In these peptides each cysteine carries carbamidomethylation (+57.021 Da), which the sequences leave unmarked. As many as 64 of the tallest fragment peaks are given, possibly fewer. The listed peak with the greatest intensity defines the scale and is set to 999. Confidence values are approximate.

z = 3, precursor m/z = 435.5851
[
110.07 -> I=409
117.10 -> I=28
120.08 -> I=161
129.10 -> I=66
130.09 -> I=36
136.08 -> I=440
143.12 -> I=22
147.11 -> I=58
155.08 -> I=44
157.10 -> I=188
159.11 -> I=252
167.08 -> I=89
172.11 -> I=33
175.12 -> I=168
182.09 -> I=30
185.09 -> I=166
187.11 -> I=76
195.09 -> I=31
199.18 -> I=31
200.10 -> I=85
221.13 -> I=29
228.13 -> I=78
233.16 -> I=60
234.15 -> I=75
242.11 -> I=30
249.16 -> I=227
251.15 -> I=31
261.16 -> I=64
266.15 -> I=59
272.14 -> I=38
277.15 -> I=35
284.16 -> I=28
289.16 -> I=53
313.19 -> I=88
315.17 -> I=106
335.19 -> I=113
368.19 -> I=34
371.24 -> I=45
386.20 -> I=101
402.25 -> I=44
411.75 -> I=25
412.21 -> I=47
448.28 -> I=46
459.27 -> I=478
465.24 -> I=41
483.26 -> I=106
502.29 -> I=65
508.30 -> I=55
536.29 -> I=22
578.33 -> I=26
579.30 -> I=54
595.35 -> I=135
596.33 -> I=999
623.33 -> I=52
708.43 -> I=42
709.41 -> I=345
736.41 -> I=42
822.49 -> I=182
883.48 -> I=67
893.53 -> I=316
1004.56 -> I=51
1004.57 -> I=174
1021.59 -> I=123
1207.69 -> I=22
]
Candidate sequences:
1. PSVQALIHGLNR: 0.99
PTMs: none
Theoretical neutral mass: 1303.7361 Da
Bond coverage: 10 of 11
Protein match: 26S proteasome non-ATPase regulatory subunit 14 (LOC118281829, A0A2H1VXS1)
Observed mass: 1303.733 Da
Ion assignments: [(110.07, "imm H"), (157.10, "a2"), (159.11, "int(SV-CO)"), (167.08, "b2-H2O"), (172.11, "int(QA-CO)"), (175.12, "y1"), (185.09, "b2"), (187.11, "int(SV)"), (195.09, "int(HG)"), (200.10, "int(QA)"), (228.13, "int(VQ)"), (251.15, "int(IH)"), (266.15, "b3-H2O"), (272.14, "y2-NH3"), (284.16, "b3"), (289.16, "y2"), (313.19, "int(QAL)"), (315.17, "int(SVQ)"), (386.20, "int(SVQA)"), (402.25, "y3"), (411.75, "y7++"), (459.27, "y4"), (465.24, "b5-H2O"), (483.26, "b5"), (578.33, "b6-H2O"), (579.30, "y5-NH3"), (595.35, "y11-H2O++"), (596.33, "y5"), (822.49, "y7"), (893.53, "y8"), (1004.56, "y9-NH3"), (1021.59, "y9"), (1207.69, "y11")]

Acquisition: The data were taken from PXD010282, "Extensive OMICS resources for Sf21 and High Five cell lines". The study covers Spodoptera frugiperda and Trichoplusia ni. Recorded for this sample: strain: Sf21; material: cells; extract: tryptic peptides, high pH reversed-phase prefractionated; method: MaxQuant Andromeda peak list, HCD FTMS. Protease: trypsin. Peaks come from MaxQuant's processed lists, in which most multiply charged fragments are given as 1+.